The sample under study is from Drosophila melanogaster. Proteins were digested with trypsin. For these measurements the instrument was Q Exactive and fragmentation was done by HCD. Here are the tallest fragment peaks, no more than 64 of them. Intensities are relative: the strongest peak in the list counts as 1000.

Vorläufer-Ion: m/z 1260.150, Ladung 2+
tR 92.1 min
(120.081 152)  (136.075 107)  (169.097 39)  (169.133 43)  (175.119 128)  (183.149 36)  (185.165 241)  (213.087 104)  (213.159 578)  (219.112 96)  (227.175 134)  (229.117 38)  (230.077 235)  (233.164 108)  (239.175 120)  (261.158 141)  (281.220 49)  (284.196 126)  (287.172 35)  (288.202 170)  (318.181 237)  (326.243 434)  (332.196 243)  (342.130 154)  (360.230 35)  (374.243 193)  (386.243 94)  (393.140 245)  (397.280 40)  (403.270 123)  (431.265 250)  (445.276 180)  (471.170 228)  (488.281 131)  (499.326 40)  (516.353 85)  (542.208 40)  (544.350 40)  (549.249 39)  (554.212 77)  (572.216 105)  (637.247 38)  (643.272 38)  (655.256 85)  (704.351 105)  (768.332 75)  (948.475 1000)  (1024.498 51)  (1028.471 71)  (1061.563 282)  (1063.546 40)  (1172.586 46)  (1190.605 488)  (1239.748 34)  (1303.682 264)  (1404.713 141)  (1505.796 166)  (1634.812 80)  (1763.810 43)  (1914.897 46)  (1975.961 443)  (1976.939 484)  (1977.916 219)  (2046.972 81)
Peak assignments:
- 120.081: imm. F
- 169.097: AP internal
- 175.119: y1
- 185.165: a2
- 213.087: PD internal
- 213.159: b2
- 219.112: FA internal
- 227.175: LL internal
- 233.164: LF-CO internal
- 261.158: LF internal
- 288.202: y2
- 326.243: b3
- 332.196: LFA internal
- 342.130: PDE internal
- 374.243: LLF internal
- 471.170: PDEE internal
- 488.281: y4
- 516.353: a5
- 544.350: b5
- 572.216: PDEET internal
- 704.351: y6
- 948.475: y8
- 1061.563: y9
- 1172.586: y10-H2O
- 1190.605: y10
- 1303.682: y11
- 1404.713: y12
- 1505.796: y13
- 1634.812: y14
- 1975.961: y17
- 2046.972: y18
Interpretation: VLLFAPDEETTIELPFSEAELR
Confidence: 99%
Chemical formula: C115H179N25O38; Theoretical neutral mass: 2518.2843 Da; Protein match: FACT complex subunit Ssrp1 (Ssrp, Q05344); Protein's organism: Drosophila melanogaster; Order taken from the database: V1-L2, P6-E8, P15-F16, S17-E18, A19-E20